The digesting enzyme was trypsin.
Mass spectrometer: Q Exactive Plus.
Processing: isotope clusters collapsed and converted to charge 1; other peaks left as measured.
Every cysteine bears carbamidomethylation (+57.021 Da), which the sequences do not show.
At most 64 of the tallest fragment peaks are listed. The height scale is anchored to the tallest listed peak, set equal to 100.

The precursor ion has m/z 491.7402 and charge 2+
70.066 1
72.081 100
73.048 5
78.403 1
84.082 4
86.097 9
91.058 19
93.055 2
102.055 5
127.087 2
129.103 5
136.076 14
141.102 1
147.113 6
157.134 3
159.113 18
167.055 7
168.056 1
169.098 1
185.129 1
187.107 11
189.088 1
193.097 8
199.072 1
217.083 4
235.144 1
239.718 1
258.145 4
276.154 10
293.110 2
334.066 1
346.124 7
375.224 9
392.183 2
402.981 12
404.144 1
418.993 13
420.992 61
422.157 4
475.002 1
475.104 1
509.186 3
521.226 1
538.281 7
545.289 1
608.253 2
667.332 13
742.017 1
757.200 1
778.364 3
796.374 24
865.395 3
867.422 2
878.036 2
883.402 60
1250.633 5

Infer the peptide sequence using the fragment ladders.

The precursor, m/z 491.7402 with charge state 2+, has neutral mass 981.466 Da.

y series read C-terminus first; origin at water plus a proton (19.018):
y1 147.113: +128.095 = K
y2 276.154: +129.041 = E
y3 375.224: +99.070 = V
y4 538.281: +163.057 = Y
y5 667.332: +129.051 = E
y6 796.374: +129.042 = E
y7 883.402: +87.028 = S
Taking the last y ion from MH+ leaves 99.07 = V

b series, reading in from the N-terminus, initial value a proton (1.007):
b2 187.107: +186.100 = possibly S + V (order not shown)
b? 608.253: +421.146 = a stretch that the mass alone does not identify
The gap from the last b ion to the whole peptide (MH+, less water) is 356.21, which corresponds to a stretch that the mass alone does not identify

Sequence matched: VSEEYVEK (theoretical mass 981.465 Da).

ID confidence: 99%
Peak annotations: immonium V 72.08; immonium K-NH3 84.08; immonium E 102.06; y1-H2O 129.10; immonium Y 136.08; y1 147.11; a2 159.11; b2-H2O 169.10; b2 187.11; int SE-CO 189.09; int SE-H2O 199.07; int SE 217.08; y2-H2O 258.15; y2 276.15; int EY 293.11; int SEE 346.12; y3 375.22; int EYV 392.18; int EEY-H2O 404.14; int EEY 422.16; int SEEY 509.19; int EEYV 521.23; y4 538.28; b5 608.25; y5 667.33; y6-H2O 778.36; y6 796.37; y7-H2O 865.40; y7 883.40